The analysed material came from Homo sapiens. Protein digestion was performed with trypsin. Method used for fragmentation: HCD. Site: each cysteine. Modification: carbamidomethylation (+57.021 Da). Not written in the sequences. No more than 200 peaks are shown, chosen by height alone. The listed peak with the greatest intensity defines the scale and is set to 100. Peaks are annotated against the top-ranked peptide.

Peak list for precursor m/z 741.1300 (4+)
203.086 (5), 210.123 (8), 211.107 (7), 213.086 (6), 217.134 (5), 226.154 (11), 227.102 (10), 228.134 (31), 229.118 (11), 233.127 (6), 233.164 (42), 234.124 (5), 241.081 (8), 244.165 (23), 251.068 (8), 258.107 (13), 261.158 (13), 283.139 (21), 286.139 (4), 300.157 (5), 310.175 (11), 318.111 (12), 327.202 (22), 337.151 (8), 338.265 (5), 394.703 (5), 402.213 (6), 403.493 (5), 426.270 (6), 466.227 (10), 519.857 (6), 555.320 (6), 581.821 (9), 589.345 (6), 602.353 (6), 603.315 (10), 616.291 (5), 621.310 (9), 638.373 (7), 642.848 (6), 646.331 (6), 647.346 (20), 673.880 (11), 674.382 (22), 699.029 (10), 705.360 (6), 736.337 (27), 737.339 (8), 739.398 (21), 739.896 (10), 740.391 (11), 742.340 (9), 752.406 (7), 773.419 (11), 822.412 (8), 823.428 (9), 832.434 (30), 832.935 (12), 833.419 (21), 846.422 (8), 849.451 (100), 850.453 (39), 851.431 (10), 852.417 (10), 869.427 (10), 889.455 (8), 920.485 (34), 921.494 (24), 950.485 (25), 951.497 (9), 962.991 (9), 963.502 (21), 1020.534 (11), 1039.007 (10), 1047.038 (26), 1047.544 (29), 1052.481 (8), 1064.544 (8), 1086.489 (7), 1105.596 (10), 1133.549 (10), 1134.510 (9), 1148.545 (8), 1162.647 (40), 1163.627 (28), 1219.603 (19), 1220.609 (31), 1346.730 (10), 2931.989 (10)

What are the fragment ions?
- MA internal, 203.086
- b(2)-18, 210.123
- b(2)-17, 211.107
- EP internal, 227.102
- b(2), 228.134
- VE internal, 229.118
- QE internal, 258.107
- PAN internal, 283.139
- VEG internal, 286.139
- b(3)-17, 310.175
- b(3), 327.202
- b(4), 426.270
- b(5), 555.320
- y(11)^2, 581.821
- y(5), 589.345
- y(12)^2, 638.373
- y(13)^2, 673.880
- y(14)^2, 739.398
- y(14)^2 13C, 739.896
- y(6), 752.406
- y(15)-18^2, 823.428
- y(15)^2, 832.434
- y(15)^2 13C, 832.935
- y(7), 849.451
- y(7) 13C, 850.453
- b(8)-18, 851.431
- b(8)-17, 852.417
- b(8), 869.427
- y(8), 920.485
- y(8) 13C, 921.494
- y(17)^2, 962.991
- y(19)^2, 1047.038
- y(19)^2 13C, 1047.544
- y(10), 1105.596
- b(11)-18, 1133.549
- y(11), 1162.647
- y(13), 1346.730

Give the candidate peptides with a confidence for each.
QVVVEGQEPANFWMALGGKAPYANTKR
P(correct): 0.99